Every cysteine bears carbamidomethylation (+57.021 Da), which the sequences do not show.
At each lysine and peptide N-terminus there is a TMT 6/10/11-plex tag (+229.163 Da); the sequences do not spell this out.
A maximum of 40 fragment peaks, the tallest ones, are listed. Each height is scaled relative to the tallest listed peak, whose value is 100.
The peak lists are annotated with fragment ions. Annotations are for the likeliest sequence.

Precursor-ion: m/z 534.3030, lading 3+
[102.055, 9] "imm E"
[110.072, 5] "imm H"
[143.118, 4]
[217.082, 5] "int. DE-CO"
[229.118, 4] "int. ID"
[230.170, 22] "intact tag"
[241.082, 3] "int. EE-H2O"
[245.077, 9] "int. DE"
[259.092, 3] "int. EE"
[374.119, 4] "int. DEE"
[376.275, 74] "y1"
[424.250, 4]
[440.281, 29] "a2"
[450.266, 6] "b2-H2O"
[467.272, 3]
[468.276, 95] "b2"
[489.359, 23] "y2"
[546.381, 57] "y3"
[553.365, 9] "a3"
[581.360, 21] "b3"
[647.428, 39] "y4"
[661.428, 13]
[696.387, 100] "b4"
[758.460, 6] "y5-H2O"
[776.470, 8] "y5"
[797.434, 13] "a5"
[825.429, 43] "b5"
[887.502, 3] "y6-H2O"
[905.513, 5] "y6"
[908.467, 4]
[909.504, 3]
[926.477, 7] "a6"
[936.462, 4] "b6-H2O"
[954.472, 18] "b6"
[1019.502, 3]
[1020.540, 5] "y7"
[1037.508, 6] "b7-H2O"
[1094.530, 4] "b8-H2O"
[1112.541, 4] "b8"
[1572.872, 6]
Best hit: THIDEETGIK (leaning, 70%); else THIDEETGLK (doubtful, 25%)
These differ only by I and L, which have the same mass.
Observed mass: 1599.887 Da

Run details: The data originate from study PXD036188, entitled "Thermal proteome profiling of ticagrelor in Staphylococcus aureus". The biological material was derived from Staphylococcus aureus. Conditions of this sample: tmt mix: ticagrelor doses and temperatures (2D thermal proteome profiling). Digested with trypsin. Acquisition was done on Q Exactive.